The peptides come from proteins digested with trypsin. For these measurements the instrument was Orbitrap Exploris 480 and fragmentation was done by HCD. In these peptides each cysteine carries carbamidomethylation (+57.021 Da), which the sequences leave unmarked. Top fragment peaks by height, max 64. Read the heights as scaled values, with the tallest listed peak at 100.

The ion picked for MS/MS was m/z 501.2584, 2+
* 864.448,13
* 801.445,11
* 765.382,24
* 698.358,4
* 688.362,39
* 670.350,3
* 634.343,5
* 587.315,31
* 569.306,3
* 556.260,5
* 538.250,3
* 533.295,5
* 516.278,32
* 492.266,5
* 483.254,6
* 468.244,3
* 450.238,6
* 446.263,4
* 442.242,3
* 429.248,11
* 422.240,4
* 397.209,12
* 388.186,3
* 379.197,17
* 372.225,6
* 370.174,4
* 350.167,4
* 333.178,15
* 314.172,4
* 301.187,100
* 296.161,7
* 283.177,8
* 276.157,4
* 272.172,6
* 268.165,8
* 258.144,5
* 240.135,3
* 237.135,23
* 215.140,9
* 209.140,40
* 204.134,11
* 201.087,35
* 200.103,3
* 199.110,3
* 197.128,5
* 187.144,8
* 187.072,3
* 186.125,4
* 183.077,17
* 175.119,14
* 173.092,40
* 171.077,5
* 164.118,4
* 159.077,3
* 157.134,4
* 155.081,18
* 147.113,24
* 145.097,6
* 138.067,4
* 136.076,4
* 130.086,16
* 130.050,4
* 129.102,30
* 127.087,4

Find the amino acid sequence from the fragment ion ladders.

Given a precursor m/z of 501.2584 and a charge of 2+, the neutral mass equals 1000.502 Da.

Beginning at water plus a proton (19.018), read the y ions from the C-terminus:
y1 147.113: +128.095 = K
y2 276.157: +129.044 = E
y3 333.178: +57.021 = G
y4 446.263: +113.085 = L/I
y5 533.295: +87.032 = S
y6 634.343: +101.048 = T
y7 765.382: +131.039 = M
y8 864.448: +99.066 = V
From the final y ion to the whole peptide (MH+): 137.06 = H

b series, read from the N-terminus, starting from a proton (1.007):
b2 237.135: +236.128 = maybe H + V; order not shown
b 556.260: +319.125 = a stretch that the mass alone does not identify

Sequence matched: HVMTSIGEK (theoretical mass 1000.501 Da). Caveat: nothing in these steps tells L from I.

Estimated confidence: 99%
Peak identities:
129.10  y1-H2O
130.09  y1-NH3
147.11  y1
209.14  a2
237.14  b2
258.14  y2-H2O
276.16  y2
333.18  y3
350.17  b3-H2O
446.26  y4
533.30  y5
538.25  b5-H2O
556.26  b5
634.34  y6
765.38  y7
864.45  y8